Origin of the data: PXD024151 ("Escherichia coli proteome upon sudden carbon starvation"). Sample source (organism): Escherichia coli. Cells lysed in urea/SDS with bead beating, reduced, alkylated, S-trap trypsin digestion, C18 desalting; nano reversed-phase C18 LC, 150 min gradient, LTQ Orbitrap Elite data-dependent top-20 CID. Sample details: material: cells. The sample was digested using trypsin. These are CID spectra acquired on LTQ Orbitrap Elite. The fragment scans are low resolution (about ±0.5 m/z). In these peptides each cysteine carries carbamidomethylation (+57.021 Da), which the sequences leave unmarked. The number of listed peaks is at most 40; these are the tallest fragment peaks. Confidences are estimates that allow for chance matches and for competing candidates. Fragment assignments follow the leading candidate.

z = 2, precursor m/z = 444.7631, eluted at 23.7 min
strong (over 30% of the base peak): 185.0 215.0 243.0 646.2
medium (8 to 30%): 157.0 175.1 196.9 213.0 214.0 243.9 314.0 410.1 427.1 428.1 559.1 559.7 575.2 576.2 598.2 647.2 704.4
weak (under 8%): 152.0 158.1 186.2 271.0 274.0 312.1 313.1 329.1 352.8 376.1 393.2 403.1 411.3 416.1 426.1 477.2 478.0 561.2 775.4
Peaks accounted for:
ion	m/z
y1	175.1
y4	575.2
y5	646.2
y6	775.4
b2	243.0
b3	314.0
b4	427.1
y1-H2O	157.0
y2-H2O	313.1
a2	215.0
y5 isotope	647.2
Proposed peptide: LEALMRR, probability 0.65; AIQVTTGAK, probability 0.05; something else, probability 0.30
Another sequence also explains some of the peaks.
Observed mass: 887.512 Da